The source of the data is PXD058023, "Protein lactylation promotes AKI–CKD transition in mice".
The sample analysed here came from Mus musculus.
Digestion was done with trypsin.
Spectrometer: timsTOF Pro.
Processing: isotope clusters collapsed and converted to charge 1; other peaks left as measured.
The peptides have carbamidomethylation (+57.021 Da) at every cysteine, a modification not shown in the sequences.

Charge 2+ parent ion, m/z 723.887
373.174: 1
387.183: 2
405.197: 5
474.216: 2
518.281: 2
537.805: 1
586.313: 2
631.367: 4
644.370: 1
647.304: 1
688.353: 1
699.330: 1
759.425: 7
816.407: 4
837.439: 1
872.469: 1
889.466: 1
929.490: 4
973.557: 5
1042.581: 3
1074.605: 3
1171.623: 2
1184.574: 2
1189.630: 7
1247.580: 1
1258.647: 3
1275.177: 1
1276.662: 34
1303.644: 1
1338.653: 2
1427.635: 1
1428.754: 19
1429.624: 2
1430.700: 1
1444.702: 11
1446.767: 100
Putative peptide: GISDTK[+86.0368]QLIEEK
Estimated confidence: 90%
PTMs: hydroxyisobutyrylation on K6 | Molecular formula: C62H107N15O24 | Explained intensity: 80% | Protein match: Kynurenine/alpha-aminoadipate aminotransferase, mitochondrial (Aadat, Q9WVM8) | Residues: 362-373
Interpreted peaks:
373.174 → b4
387.183 → y3-H2O
405.197 → y3
474.216 → b5
518.281 → y4
537.805 → y8 2+
586.313 → b10 2+
631.367 → y5
688.353 → b6
759.425 → y6
816.407 → b7
929.490 → b8
973.557 → y7
1042.581 → b9
1074.605 → y8
1171.623 → b10
1189.630 → y9
1258.647 → y10-H2O
1276.662 → y10
1446.767 → parent